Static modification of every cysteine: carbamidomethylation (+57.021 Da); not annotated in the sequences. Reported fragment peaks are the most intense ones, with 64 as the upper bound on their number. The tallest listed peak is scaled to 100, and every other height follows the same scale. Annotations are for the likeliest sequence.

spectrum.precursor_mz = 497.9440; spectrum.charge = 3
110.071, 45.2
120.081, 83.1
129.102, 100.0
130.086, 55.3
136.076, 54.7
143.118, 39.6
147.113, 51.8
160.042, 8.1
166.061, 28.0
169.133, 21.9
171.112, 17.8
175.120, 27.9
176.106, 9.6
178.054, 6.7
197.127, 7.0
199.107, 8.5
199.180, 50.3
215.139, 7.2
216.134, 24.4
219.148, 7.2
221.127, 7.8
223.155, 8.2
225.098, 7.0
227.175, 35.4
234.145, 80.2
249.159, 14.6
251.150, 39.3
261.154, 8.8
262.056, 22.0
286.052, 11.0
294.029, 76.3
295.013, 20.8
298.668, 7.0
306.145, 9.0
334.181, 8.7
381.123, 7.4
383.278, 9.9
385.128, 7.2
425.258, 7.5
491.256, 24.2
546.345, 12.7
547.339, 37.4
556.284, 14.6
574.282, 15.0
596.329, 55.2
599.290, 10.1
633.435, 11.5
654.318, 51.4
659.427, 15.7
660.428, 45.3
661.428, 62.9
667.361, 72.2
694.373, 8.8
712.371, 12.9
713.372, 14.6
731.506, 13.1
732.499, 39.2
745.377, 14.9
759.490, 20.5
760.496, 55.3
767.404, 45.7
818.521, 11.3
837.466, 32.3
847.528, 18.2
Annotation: 175.120 (y1 +R), 425.258 (y3 +HI), 596.329 (y5 +GN), 298.668 (y5²⁺), 667.361 (y6 +A), 334.181 (y6²⁺), 837.466 (y8 +GI), 251.150 (b2 +IH), 556.284 (b5 +SAF), 712.371 (b7 +VG), 694.373 (b7-H2O), 223.155 (a2), 306.145 (int(SAF)), 110.071 (immonium H), 120.081 (immonium F)
Candidates: {"IHSAFVGIAGNHIR": "confident, 99%"}
Modifications: none; Calculated monoisotopic mass: 1490.8106 Da; Precursor mass error: -0.3 ppm; Bond coverage: 8 of 13; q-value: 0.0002; Observed mass: 1490.810 Da; Order not fixed by the main ion series: I1-H2, S3-F5, G10-N11, H12-I13

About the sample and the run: Cleavage enzyme: trypsin. Run on Orbitrap Fusion. These are deconvoluted peaks, so an ion of higher charge, the precursor included, can appear at its 1+ m/z.